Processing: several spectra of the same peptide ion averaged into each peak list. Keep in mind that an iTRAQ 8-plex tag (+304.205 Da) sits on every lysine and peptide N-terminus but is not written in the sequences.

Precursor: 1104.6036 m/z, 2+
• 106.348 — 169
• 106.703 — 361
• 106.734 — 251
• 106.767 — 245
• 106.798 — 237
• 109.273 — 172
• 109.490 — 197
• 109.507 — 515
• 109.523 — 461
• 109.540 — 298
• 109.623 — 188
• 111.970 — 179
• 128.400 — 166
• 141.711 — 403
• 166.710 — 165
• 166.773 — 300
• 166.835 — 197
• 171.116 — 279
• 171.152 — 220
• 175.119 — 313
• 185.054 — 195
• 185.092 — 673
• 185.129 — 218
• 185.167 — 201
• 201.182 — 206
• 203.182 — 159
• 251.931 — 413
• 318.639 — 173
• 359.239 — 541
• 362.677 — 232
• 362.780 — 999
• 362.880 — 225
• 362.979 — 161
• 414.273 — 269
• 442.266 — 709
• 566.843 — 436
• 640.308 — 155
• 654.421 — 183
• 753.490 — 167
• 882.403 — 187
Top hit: HVLVILTDMSSYADALR [0.90]
Modifications: only the fixed ones
Calculated monoisotopic mass: 2207.1927 Da
Matched intensity: 18%
Backbone bonds with an ion: 5 of 16
Peak assignments:
175.12	y1
359.24	y3
442.27	b1
654.42	b3
753.49	b4
414.27	a1

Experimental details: The sample was taken from Arabidopsis thaliana. Tandem mass spectra were obtained by HCD.